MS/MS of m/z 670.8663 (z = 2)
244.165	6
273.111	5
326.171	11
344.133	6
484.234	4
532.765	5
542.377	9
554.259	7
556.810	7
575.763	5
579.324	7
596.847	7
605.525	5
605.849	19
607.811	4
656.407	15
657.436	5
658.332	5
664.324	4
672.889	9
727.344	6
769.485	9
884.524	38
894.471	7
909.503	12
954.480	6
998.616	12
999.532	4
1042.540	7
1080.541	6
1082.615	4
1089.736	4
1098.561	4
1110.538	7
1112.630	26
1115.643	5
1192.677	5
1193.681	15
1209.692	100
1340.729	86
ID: MPDIDLNLKGPK (50%); MPDLDLNLKGPK (50%)
Observed mass: 1339.718 Da
Ion assignments, assuming the first: y2 244.165, internal PDI 326.171, b3 344.133, y10^2 556.810, y6 656.407, y7 769.485, y8 884.524, b10-NH3 1080.541, y10 1112.630, y11-NH3 1192.677, y11 1209.692, precursor 1340.729

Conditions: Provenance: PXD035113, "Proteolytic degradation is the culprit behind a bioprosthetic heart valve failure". The biological source of the sample is Homo sapiens. The protease used was trypsin. Recorded on maXis.